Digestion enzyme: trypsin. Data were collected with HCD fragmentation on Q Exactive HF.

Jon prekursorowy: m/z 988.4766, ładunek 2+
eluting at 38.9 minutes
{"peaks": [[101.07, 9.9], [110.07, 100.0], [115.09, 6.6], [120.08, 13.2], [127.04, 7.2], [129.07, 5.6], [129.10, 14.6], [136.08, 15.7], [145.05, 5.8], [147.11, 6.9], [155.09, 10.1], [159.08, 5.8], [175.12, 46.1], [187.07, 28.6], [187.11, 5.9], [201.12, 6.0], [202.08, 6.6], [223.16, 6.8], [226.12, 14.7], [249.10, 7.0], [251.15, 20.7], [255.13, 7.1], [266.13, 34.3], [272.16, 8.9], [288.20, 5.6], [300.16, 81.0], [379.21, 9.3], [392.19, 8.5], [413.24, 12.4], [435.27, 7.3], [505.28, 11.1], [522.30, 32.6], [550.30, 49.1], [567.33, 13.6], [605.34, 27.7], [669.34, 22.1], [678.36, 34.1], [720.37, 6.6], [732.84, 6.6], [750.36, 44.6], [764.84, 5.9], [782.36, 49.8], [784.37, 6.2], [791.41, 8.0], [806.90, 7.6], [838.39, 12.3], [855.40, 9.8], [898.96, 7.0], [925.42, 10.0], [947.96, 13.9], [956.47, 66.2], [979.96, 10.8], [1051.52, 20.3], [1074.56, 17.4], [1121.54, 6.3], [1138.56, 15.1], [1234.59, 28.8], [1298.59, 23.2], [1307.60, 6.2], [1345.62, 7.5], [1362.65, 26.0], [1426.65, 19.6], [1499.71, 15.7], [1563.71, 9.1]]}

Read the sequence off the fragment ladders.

Charge 2+ and m/z 988.4766 put the neutral mass of the precursor at 1974.939 Da.

y series read C-terminus first; origin at water plus a proton (19.018):
y1 175.12: +156.10 = R
y2 288.20: +113.08 = L/I
y3 435.27: +147.07 = F
y4 522.30: +87.03 = S
y5 669.34: +147.04 = M(+15.99)
y6 784.37: +115.03 = D
y7 855.40: +71.03 = A
y9 1051.52: +196.12 = possibly P + V (order not shown)
y10 1138.56: +87.04 = S
y11 1298.59: +160.03 = C(+57.02)
y12 1426.65: +128.06 = Q
y13 1563.71: +137.06 = H
From the last y ion up to MH+: 412.24 = residues not identified by this step

We read the b series from the N-terminus, starting from a proton (1.007):
b? 187.07: +186.06 = possibly W, or A + D, or E + G (order not shown)
b? 300.16: +113.09 = L/I
b? 413.24: +113.08 = L/I
b? 550.30: +137.06 = H
b? 678.36: +128.06 = Q
b? 838.39: +160.03 = C(+57.02)
b? 925.42: +87.03 = S
b? 1121.54: +196.12 = possibly P + V (order not shown)
b? 1307.60: +186.06 = possibly W, or A + D, or E + G (order not shown)

These steps get as far as {186.06}LLHQC[+57.0215]S{196.12}ADM[+15.9949]SFLR, leaving the gaps open. L = Leu or Ile.

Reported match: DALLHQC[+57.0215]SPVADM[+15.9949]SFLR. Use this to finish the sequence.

DA accounts for the 186.06 gap (calc. 186.064).
PV accounts for the 196.12 gap (calc. 196.121).
The peptide's calculated mass is 1974.929 Da.

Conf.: 0.99
Annotated peaks:
immonium Q: 101.07
immonium H: 110.07
immonium F: 120.08
a2: 159.08
y1: 175.12
b2: 187.07
internal LH-CO: 223.16
internal LH: 251.15
internal HQ: 266.13
a3: 272.16
y2: 288.20
b3: 300.16
internal LHQ: 379.21
b4: 413.24
y3: 435.27
y4-NH3: 505.28
y4: 522.30
b5: 550.30
y5-CH4SO: 605.34
y5: 669.34
b6: 678.36
y6-CH4SO: 720.37
y13-CH4SO 2+: 750.36
y13 2+: 782.36
y6: 784.37
y7-CH4SO: 791.41
b7: 838.39
y7: 855.40
b8: 925.42
precursor-CH4SO 2+: 956.47
precursor-NH3 2+: 979.96
y9: 1051.52
y10-CH4SO: 1074.56
b10: 1121.54
y10: 1138.56
y11-CH4SO: 1234.59
y11: 1298.59
b12: 1307.60
y12-CH4SO: 1362.65
y12: 1426.65
y13-CH4SO: 1499.71
y13: 1563.71